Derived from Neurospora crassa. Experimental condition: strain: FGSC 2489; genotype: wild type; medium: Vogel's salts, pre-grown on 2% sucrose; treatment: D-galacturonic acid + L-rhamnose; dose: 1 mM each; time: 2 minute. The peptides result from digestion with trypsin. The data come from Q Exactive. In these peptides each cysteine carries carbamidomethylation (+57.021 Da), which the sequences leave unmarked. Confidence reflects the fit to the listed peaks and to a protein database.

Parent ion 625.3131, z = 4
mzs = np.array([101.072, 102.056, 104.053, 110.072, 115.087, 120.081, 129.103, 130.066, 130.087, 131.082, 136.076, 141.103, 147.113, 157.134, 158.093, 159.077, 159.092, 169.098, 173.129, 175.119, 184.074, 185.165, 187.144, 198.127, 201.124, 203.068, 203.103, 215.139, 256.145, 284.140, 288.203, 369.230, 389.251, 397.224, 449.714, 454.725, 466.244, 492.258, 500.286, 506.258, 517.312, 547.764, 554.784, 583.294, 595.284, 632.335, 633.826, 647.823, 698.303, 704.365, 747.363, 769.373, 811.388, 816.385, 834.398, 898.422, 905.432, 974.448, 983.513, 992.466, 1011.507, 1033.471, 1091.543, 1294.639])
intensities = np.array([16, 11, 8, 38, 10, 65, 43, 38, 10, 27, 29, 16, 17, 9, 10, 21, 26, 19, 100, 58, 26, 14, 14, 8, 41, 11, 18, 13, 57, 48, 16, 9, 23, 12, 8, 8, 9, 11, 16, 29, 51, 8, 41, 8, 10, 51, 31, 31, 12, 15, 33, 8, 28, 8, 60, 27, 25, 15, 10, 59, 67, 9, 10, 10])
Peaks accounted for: 173.129 is a2, 1011.507 is b8, 120.081 is immonium F, 834.398 is y7, 992.466 is y9, 175.119 is y1, 256.145 is int(PW-28), 517.312 is y4, 632.335 is y5, 284.140 is int(PW), 554.784 is b9(2+), 201.124 is b2, 110.072 is immonium H, 747.363 is y6, 647.823 is b10(2+), 506.258 is b8(2+), 131.082 is int(SA-28), 898.422 is b7, 159.092 is immonium W, 905.432 is y8, 389.251 is y3, 159.077 is int(SA), 288.203 is y2, 101.072 is immonium Q, 500.286 is y4-17, 974.448 is y9-18, 704.365 is b11(2+), 187.144 is int(TI-28), 215.139 is int(TI), 397.224 is int(LPW), 102.056 is immonium E, 203.068 is int(SD), 983.513 is a8, 1091.543 is y10, 1294.639 is b10, 158.093 is y1-17, 769.373 is b6, 449.714 is b7(2+), 816.385 is y7-18
Candidate sequences: {"TVFFHHELPWIVSASDDQTIR": "90%"}
Modified residues: none
Calculated monoisotopic mass: 2497.2390 Da
Precursor mass error: -6.3 ppm
Share of listed intensity explained: 74%
Bond coverage: 16 of 20
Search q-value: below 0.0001
Source protein: Coatomer subunit alpha (NCU10066, Q7S028)
Position in protein: 104-124